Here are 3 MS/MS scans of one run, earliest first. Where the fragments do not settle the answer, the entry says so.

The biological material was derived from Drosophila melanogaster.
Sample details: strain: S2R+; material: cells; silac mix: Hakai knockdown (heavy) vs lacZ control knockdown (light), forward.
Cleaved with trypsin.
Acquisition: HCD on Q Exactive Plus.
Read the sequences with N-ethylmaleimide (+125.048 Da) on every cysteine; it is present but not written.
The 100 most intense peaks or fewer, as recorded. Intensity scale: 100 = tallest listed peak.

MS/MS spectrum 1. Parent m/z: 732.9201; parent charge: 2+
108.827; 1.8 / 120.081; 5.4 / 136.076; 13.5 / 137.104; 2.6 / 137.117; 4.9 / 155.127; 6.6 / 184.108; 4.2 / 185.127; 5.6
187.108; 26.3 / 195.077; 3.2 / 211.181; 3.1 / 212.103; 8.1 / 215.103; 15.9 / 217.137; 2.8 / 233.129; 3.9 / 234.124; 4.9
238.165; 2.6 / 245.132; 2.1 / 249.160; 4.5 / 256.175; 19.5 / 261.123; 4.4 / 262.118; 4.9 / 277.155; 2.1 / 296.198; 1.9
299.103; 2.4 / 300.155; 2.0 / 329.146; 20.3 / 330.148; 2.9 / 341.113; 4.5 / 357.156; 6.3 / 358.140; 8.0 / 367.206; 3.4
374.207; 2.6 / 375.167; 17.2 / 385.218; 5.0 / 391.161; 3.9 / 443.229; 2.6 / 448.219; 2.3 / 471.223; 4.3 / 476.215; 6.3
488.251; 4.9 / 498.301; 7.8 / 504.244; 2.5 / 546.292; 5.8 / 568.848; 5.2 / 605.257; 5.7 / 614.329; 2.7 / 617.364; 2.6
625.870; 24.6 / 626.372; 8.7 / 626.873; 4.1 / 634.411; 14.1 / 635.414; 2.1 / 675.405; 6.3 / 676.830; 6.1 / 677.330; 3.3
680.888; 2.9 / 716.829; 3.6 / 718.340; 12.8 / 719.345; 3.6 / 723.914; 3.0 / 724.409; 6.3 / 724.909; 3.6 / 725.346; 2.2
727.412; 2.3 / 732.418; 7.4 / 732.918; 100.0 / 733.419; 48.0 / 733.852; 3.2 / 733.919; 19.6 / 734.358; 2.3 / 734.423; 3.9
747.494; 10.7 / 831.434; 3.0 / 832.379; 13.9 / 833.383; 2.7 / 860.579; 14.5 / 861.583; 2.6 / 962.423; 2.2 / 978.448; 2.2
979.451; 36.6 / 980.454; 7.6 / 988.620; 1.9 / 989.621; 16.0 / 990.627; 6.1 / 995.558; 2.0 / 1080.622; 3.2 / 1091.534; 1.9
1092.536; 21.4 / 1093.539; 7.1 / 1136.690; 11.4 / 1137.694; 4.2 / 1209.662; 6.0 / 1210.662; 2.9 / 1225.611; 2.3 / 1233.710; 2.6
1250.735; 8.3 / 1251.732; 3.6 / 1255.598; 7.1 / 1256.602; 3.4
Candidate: DVNFELIK[Label:13C(6)15N(2)]IETK[Label:13C(6)15N(2)]
Estimated probability: 0.99
Other candidates: none found
Annotated peaks: immonium F 120.081 | y1-H2O 137.117 | y1 155.127 | a2 187.108 | b2 215.103 | int(NF-CO) 234.124 | y2-H2O 238.165 | y2 256.175 | int(NF) 262.118 | b3 329.146 | b3 isotope 330.148 | y3-H2O 367.206 | y3 385.218 | int(NFE) 391.161 | a4 448.219 | b4 476.215 | y4 498.301 | int(NFEL) 504.244 | y9(2+) 568.848 | b5 605.257 | y10(2+) 625.870 | y10(2+) isotope 626.372 | y10(2+) 2nd isotope 626.873 | y5 634.411 | y5 isotope 635.414 | y11(2+) 675.405 | b6 718.340 | b6 isotope 719.345 | precursor-H2O(2+) 723.914 | precursor-NH3(2+) 724.409 | precursor-NH3(2+) isotope 724.909 | precursor(2+) 732.918 | precursor(2+) isotope 733.419 | precursor(2+) 2nd isotope 733.919 | precursor(2+) 3rd isotope 734.423 | y6 747.494 | y7 860.579 | y7 isotope 861.583 | y8 989.621 | y8 isotope 990.627 | b9 1080.622 | y9 1136.690 | y9 isotope 1137.694 | b10 1209.662 | b10 isotope 1210.662 | y10-NH3 1233.710 | y10 1250.735 | y10 isotope 1251.732

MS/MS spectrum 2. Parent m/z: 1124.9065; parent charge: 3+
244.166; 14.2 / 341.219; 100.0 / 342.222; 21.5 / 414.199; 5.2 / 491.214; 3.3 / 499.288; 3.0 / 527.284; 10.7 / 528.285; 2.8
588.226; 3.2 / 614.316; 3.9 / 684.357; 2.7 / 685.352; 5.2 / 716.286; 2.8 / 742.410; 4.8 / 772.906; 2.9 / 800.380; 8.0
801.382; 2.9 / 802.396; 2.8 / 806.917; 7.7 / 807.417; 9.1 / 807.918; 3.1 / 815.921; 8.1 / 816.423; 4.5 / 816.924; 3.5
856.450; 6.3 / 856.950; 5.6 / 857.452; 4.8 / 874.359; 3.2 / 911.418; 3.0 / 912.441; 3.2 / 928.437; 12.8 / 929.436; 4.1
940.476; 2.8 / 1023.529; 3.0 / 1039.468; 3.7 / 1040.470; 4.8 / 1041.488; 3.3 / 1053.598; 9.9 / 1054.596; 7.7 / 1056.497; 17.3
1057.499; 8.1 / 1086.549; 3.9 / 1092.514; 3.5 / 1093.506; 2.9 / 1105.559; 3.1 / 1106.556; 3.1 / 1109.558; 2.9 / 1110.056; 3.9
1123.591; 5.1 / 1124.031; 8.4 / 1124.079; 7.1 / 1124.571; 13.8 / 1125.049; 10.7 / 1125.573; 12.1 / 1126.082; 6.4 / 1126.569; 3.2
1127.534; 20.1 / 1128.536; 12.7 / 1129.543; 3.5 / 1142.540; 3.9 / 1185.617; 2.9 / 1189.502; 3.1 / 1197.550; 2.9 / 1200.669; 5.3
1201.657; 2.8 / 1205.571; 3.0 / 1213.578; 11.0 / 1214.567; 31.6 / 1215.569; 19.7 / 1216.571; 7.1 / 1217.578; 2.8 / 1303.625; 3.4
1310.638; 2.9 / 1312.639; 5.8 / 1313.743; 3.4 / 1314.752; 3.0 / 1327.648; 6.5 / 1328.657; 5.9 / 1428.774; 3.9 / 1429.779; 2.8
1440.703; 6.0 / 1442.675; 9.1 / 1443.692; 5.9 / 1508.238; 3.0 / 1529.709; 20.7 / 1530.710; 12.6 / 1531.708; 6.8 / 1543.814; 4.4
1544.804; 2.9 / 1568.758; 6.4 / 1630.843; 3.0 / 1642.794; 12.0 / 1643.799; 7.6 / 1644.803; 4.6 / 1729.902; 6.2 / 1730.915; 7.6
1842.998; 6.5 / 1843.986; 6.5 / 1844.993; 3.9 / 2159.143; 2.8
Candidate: ADLNISKPTIFLDDSVISDLSAQQDDTQPPK selected as M+1
Estimated probability: 0.99
Other candidates: none found
Annotated peaks: y2 244.166 | y3 341.219 | y3 isotope 342.222 | b4 414.199 | int(FLDD) 491.214 | a5 499.288 | b5 527.284 | b5 isotope 528.285 | b6 614.316 | y6 685.352 | b7 742.410 | y7 800.380 | y7 isotope 801.382 | b15-H2O(2+) 806.917 | b15-H2O(2+) isotope 807.417 | b15-H2O(2+) 2nd isotope 807.918 | b15(2+) 815.921 | b15(2+) isotope 816.423 | b15(2+) 2nd isotope 816.924 | b16-H2O(2+) 856.450 | b16-H2O(2+) isotope 856.950 | b16-H2O(2+) 2nd isotope 857.452 | y8-NH3 911.418 | y8 928.437 | y8 isotope 929.436 | y9-NH3 1039.468 | y9-NH3 isotope 1040.470 | b10 1053.598 | b10 isotope 1054.596 | y9 1056.497 | y9 isotope 1057.499 | precursor(3+) 1124.571 | y10 1127.534 | y10 isotope 1128.536 | y10 2nd isotope 1129.543 | y11-NH3 1197.550 | b11 1200.669 | y11 1214.567 | y11 isotope 1215.569 | y11 2nd isotope 1216.571 | y11 3rd isotope 1217.578 | b12 1313.743 | b12 isotope 1314.752 | y12 1327.648 | y12 isotope 1328.657 | b13 1428.774 | b13 isotope 1429.779 | y13 1442.675 | y14 1529.709 | y14 isotope 1530.710 | y14 2nd isotope 1531.708 | b14 1543.814 | b15 1630.843 | y15 1642.794 | y15 isotope 1643.799 | y15 2nd isotope 1644.803 | b16 1729.902 | b16 isotope 1730.915 | b17 1842.998 | b17 isotope 1843.986 | b17 2nd isotope 1844.993

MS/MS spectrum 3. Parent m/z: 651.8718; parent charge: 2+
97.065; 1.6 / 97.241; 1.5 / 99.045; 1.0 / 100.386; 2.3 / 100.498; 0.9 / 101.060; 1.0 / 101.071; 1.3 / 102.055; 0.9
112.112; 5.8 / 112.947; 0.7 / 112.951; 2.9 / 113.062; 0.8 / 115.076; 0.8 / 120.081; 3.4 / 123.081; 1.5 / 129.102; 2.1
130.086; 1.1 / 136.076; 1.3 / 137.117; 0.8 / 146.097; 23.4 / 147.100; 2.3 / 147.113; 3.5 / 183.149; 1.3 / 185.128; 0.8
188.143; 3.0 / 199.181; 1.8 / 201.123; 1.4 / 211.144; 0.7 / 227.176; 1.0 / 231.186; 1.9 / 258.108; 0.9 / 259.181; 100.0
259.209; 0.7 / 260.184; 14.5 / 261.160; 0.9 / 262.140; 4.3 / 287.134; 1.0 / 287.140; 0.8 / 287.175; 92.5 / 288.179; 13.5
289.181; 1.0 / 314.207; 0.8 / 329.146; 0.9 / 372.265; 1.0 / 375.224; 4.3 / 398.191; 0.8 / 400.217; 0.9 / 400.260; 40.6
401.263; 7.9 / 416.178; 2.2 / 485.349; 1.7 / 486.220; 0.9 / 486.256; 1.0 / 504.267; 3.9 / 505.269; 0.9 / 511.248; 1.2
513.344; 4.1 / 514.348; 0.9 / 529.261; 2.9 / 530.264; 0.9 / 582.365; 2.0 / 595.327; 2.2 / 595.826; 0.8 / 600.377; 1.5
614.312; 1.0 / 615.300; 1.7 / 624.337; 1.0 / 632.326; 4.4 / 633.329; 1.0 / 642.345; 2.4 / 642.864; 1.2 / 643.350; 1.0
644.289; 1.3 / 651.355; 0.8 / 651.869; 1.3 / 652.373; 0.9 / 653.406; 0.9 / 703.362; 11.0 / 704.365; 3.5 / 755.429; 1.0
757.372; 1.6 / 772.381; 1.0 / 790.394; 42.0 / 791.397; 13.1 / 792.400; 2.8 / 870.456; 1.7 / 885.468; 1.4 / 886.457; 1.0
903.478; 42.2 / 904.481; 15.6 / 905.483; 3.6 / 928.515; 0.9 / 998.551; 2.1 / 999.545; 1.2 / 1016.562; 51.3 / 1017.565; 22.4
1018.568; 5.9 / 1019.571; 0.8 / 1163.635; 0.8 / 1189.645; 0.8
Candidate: [Delta:H(2)C(2)]-LFLLSAQELDK
Estimated probability: 0.70
Other candidates: none found
Annotated peaks: immonium Q 101.071 | immonium E 102.055 | a1 112.112 | immonium F 120.081 | y1-H2O 129.102 | y1-NH3 130.086 | y1 147.113 | int(LL-CO) 199.181 | int(LS) 201.123 | int(LL) 227.176 | int(QE) 258.108 | a2 259.181 | a2 isotope 260.184 | int(FL) 261.160 | y2 262.140 | int(SAQ) 287.134 | b2 287.175 | b2 isotope 288.179 | b2 2nd isotope 289.181 | int(LLS) 314.207 | int(AQE) 329.146 | a3 372.265 | y3 375.224 | int(LSAQ) 400.217 | b3 400.260 | b3 isotope 401.263 | int(SAQE) 416.178 | a4 485.349 | int(QELD) 486.220 | y4-H2O 486.256 | y4 504.267 | y4 isotope 505.269 | b4 513.344 | b4 isotope 514.348 | b5-H2O 582.365 | b5 600.377 | y5-H2O 614.312 | y5-NH3 615.300 | y5 632.326 | y5 isotope 633.329 | precursor-H2O(2+) 642.864 | precursor(2+) 651.869 | precursor(2+) isotope 652.373 | y6 703.362 | y6 isotope 704.365 | y7-H2O 772.381 | y7 790.394 | y7 isotope 791.397 | y7 2nd isotope 792.400 | y8-H2O 885.468 | y8-NH3 886.457 | y8 903.478 | y8 isotope 904.481 | y8 2nd isotope 905.483 | b8 928.515 | y9-H2O 998.551 | y9 1016.562 | y9 isotope 1017.565 | y9 2nd isotope 1018.568 | y9 3rd isotope 1019.571 | y10 1163.635